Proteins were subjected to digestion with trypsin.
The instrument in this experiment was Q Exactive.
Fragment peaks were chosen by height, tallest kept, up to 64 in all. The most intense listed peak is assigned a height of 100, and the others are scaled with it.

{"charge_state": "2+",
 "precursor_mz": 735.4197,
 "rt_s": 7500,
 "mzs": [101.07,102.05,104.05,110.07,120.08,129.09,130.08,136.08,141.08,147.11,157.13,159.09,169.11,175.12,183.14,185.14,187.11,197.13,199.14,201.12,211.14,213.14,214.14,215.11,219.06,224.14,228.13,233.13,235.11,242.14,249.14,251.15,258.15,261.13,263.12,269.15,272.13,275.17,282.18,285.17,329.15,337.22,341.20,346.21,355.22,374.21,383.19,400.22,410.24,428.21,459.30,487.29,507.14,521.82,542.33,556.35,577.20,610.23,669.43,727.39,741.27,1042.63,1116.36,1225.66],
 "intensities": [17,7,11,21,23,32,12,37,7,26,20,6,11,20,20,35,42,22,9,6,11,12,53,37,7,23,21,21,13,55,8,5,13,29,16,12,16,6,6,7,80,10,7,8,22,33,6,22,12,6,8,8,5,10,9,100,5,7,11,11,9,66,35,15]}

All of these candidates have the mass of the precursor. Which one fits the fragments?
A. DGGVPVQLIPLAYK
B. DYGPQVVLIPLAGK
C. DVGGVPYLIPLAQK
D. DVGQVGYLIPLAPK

Candidate C.

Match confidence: 99%
Annotated peaks: 101.07 = imm. Q, 136.08 = imm. Y, 147.11 = y1, 258.15 = y2-NH3, 272.13 = b3, 275.17 = y2, 282.18 = PLA internal, 329.15 = b4, 346.21 = y3, 374.21 = PYL internal, 400.22 = a5, 410.24 = PLAQ internal, 428.21 = b5, 459.30 = y4, 487.29 = PYLI internal, 521.82 = y9 2+, 556.35 = y5, 669.43 = y6, 1042.63 = y9